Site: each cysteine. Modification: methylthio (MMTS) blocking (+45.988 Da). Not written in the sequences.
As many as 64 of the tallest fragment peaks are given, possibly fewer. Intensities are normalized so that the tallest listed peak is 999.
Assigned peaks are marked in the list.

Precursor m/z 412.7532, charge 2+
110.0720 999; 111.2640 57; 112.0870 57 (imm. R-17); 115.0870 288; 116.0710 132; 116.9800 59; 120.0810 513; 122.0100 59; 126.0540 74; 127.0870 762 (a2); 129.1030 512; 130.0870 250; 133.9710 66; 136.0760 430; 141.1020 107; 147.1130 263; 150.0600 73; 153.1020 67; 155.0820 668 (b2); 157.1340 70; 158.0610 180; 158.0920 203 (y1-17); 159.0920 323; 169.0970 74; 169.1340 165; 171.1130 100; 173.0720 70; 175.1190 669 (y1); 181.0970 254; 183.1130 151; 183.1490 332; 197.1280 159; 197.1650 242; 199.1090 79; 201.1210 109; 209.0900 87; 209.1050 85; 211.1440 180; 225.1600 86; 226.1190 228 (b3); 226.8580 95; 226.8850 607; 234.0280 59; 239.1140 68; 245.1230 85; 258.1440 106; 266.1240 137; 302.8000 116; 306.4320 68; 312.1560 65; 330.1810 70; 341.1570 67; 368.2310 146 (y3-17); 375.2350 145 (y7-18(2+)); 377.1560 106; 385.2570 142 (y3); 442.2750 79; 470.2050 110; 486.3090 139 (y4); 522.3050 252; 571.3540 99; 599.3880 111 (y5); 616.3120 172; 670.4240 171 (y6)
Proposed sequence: GPALTPIR
Probability: 98%
Not ruled out: n/a
PTMs: none
Monoisotopic mass: 823.4916 Da
Precursor error: +0.3 ppm
Matched intensity: 28%
Cleavages seen: 5 of 7
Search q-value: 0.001
Species: Homo sapiens
Residues whose order the peaks leave open: G1-P2, P6-I7

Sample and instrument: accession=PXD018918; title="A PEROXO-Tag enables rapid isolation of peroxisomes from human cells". The sample was obtained from Homo sapiens. The study introduces a peroxisome-targeted 3XHA epitope tag (PEROXO-Tag) and an anti-HA immunoprecipitation workflow for rapid isolation of peroxisomes from HEK293T cells, characterised by proteomics. Sample details: strain: HEK293T; material: whole-cell lysate; extract: none (whole-cell digest); pool: Control-PEROXO and HA-PEROXO cells combined, high pH fractionated. Digest: trypsin. MS instrument: Q Exactive HF-X.